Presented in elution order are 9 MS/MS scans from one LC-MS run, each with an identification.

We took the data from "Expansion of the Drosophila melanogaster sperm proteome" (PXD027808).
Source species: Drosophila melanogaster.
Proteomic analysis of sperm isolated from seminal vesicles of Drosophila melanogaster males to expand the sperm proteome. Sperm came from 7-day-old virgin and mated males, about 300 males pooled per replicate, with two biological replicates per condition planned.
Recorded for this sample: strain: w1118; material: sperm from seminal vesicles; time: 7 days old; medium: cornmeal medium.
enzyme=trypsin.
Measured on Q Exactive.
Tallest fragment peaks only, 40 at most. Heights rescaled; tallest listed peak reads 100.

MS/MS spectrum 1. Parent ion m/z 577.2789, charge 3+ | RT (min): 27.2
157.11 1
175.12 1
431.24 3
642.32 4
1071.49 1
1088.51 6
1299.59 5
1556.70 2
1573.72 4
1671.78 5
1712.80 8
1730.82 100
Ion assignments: 175.12 -> y1, 431.24 -> y3, 1088.51 -> y8, 1573.72 -> y13, 642.32 -> b6, 1299.59 -> b11, 157.11 -> y1-H2O, 1071.49 -> y8-NH3, 1556.70 -> y13-NH3
Rank 1: RPSVSDQEREDQQR, 0.90
Backbone bonds with an ion: 4 of 13
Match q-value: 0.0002
Neutral mass: 1728.815 Da

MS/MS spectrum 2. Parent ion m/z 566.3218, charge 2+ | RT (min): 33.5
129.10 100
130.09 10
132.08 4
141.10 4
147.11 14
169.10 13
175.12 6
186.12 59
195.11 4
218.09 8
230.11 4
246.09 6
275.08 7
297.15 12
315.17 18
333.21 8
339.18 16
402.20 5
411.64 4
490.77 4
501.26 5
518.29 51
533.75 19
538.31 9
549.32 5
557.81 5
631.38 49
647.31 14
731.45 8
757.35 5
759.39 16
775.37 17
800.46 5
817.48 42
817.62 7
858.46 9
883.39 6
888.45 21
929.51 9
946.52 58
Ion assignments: 147.11 -> y1, 333.21 -> y3, 518.29 -> y5, 631.38 -> y6, 817.48 -> y8, 946.52 -> y9, 186.12 -> b2, 315.17 -> b3, 402.20 -> b4, 501.26 -> b5, 129.10 -> y1-H2O, 130.09 -> y1-NH3, 800.46 -> y8-NH3, 169.10 -> b2-NH3, 297.15 -> b3-H2O, 557.81 -> p-NH3++
Rank 1: GKESVIGQSVK, 0.99
Backbone bonds with an ion: 7 of 10
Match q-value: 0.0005
Neutral mass: 1130.629 Da

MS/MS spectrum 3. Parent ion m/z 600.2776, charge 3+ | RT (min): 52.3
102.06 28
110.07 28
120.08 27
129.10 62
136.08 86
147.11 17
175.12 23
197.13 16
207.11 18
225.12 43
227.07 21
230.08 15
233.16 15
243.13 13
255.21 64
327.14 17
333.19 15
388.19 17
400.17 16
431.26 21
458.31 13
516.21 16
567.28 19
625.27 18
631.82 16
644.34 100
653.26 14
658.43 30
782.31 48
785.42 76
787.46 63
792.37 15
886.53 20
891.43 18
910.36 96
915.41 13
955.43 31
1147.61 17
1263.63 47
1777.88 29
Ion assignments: 147.11 -> y1, 785.42 -> y7, 1147.61 -> y10, 631.82 -> y11++, 129.10 -> y1-H2O, 227.07 -> b2-H2O, 102.06 -> a1, 120.08 -> imm. F, 136.08 -> imm. Y
Rank 1: EDEYDFSKPLDGQQK, 0.90
Backbone bonds with an ion: 4 of 14
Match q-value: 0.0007
Neutral mass: 1797.811 Da

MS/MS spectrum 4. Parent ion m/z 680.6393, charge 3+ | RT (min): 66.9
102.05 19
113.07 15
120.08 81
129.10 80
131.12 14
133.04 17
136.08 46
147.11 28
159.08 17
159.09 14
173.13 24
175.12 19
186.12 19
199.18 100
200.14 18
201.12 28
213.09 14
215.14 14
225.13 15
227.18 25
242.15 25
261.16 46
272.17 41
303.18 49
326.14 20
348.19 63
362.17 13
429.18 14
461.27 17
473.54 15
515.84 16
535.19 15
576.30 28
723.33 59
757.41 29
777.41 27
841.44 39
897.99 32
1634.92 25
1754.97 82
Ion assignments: 147.11 -> y1, 261.16 -> y2, 348.19 -> y3, 461.27 -> y4, 576.30 -> y5, 723.33 -> y6, 362.17 -> y6++, 159.08 -> b2, 129.10 -> y1-H2O, 102.05 -> imm. E
Rank 1: GTDGGELSTVEDGVM[+15.9949]DISNK, 0.90
Backbone bonds with an ion: 7 of 19
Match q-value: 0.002
Neutral mass: 2038.896 Da

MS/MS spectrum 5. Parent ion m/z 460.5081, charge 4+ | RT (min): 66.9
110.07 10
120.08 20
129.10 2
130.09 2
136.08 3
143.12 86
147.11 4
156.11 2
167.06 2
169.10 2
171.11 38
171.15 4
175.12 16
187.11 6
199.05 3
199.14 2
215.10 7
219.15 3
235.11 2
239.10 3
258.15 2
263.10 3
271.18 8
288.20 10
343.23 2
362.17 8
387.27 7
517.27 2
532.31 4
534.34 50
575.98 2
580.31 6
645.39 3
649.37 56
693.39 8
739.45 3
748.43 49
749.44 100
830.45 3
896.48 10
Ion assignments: 175.12 -> y1, 288.20 -> y2, 580.31 -> y4, 693.39 -> y5, 830.45 -> y6, 575.98 -> y14+++, 271.18 -> y2-NH3, 110.07 -> imm. H, 136.08 -> imm. Y
Rank 1: IAERPISIEHLYEIR, 0.90
Backbone bonds with an ion: 6 of 14
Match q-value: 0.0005
Neutral mass: 1838.003 Da
Another precursor seems to contribute: AVVDFVLR (2+, m/z 459.77): 171.11 -> b2, 387.27 -> y3, 534.34 -> y4, 649.37 -> y5, 748.43 -> y6

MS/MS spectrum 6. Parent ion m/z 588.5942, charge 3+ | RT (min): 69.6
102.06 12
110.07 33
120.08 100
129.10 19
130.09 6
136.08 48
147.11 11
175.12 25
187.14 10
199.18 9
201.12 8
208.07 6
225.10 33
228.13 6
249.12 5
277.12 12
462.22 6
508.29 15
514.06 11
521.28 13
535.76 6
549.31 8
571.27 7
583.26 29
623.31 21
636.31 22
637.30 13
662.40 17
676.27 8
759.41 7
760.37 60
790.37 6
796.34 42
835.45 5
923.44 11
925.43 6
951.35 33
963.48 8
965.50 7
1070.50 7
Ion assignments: 175.12 -> y1, 508.29 -> y4, 623.31 -> y5, 760.37 -> y6, 923.44 -> y7, 462.22 -> y7++, 1070.50 -> y8, 535.76 -> y8++, 571.27 -> y9++, 676.27 -> b6-H2O, 249.12 -> internal FE-CO, 277.12 -> internal FE, 102.06 -> imm. E, 110.07 -> imm. H, 120.08 -> imm. F, 136.08 -> imm. Y
Rank 1: QSFEMAFYHDGIYR, 0.90
Backbone bonds with an ion: 7 of 13
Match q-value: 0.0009
Neutral mass: 1762.761 Da

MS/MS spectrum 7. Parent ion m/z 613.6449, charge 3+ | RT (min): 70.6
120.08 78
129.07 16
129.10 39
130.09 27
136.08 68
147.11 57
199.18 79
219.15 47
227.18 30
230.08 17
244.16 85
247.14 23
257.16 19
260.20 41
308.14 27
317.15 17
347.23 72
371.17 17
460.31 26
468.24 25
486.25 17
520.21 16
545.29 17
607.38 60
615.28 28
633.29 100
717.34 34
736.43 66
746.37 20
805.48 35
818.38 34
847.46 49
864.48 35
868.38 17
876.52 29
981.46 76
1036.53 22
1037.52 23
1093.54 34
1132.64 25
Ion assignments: 147.11 -> y1, 260.20 -> y2, 347.23 -> y3, 460.31 -> y4, 607.38 -> y5, 736.43 -> y6, 864.48 -> y7, 1036.53 -> y9, 1093.54 -> y10, 486.25 -> b5, 633.29 -> b6, 746.37 -> b7, 129.10 -> y1-H2O, 130.09 -> y1-NH3, 847.46 -> y7-NH3, 468.24 -> b5-H2O, 615.28 -> b6-H2O, 230.08 -> internal GGD, 520.21 -> internal DQEF, 120.08 -> imm. F
Rank 1: LPSSTM[+15.9949]IGGDQEFLSLK, 0.99
Backbone bonds with an ion: 11 of 16
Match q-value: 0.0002
Neutral mass: 1837.913 Da

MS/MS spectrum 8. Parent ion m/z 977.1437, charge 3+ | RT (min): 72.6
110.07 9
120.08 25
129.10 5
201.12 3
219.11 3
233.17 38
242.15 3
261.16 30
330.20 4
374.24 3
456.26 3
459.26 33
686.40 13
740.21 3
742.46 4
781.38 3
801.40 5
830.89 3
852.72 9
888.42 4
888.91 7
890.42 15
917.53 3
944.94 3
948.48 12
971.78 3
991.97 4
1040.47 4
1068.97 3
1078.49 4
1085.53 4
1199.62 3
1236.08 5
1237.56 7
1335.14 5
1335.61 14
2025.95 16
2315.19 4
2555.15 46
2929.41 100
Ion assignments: 459.26 -> y4, 801.40 -> y7, 948.48 -> y8, 1085.53 -> y9, 830.89 -> y14++, 888.42 -> y15++, 944.94 -> y16++, 2025.95 -> y17, 1335.14 -> y23++, 890.42 -> y23+++, 261.16 -> b2, 374.24 -> b3, 1236.08 -> b21++, 129.10 -> y1-H2O, 233.17 -> a2, 2929.41 -> p, 201.12 -> internal IS, 110.07 -> imm. H, 120.08 -> imm. F
Rank 1: FLISSNIEHIDSSQC[+57.0215]LHFDNLPNTK, 0.90
Backbone bonds with an ion: 10 of 24
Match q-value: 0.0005
Neutral mass: 2928.409 Da

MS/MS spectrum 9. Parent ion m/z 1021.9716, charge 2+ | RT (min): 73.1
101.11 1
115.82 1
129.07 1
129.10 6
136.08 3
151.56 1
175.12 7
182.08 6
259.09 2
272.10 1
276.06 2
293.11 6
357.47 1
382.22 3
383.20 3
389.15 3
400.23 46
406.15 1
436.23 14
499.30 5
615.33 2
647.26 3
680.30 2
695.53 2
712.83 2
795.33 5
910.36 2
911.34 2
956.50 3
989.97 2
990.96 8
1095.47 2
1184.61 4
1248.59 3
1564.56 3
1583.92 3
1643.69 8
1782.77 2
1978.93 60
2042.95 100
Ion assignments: 175.12 -> y1, 400.23 -> y3, 499.30 -> y4, 1248.59 -> y10, 680.30 -> b5, 795.33 -> b6, 910.36 -> b7, 1643.69 -> b13, 382.22 -> y3-H2O, 383.20 -> y3-NH3, 956.50 -> y8-CH4SO, 1184.61 -> y10-CH4SO, 272.10 -> b2-NH3, 101.11 -> a1, 989.97 -> p-CH4SO++, 389.15 -> internal C[+57.0215]DL, 136.08 -> imm. Y
Rank 1: KC[+57.0215]DLYDDLTM[+15.9949]C[+57.0215]IVPQR, 0.90
Backbone bonds with an ion: 6 of 15
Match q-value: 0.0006
Neutral mass: 2041.929 Da